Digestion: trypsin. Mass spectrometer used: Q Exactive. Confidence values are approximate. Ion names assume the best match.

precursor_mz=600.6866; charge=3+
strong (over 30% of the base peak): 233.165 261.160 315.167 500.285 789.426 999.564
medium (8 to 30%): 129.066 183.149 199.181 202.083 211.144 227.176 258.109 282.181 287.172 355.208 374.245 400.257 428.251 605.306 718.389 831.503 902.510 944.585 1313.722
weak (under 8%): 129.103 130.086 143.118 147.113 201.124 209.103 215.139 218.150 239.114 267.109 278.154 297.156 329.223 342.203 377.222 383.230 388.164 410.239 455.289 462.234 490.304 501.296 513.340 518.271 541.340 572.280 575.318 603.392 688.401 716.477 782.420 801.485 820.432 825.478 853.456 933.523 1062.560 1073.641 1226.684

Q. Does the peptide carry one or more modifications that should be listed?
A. None.

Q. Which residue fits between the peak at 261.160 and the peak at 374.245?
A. Subtraction gives 113.085, which matches the residue mass of leucine or isoleucine (L/I) (113.084).

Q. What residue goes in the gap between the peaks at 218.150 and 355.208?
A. Here the gap is 137.058, a match for histidine (H) with its residue mass of 137.059.

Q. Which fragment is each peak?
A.
mz,ion
129.103,y1-H2O
130.086,y1-NH3
147.113,y1
183.149,internal IP-CO
199.181,internal II-CO
201.124,y2-NH3
202.083,internal SGG
209.103,internal HA
211.144,internal IP
218.150,y2
227.176,internal II
233.165,a2
261.160,b2
282.181,internal PLA
315.167,internal ISGG
355.208,y3
374.245,b3
388.164,internal SYH
500.285,y9++
518.271,y4
605.306,y5
688.401,b7
718.389,y6
789.426,y7
801.485,b8
902.510,y8
999.564,y9
1226.684,y12
1313.722,y13

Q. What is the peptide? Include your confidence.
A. LFIISGGIPLALSYHAK - almost certain, 99%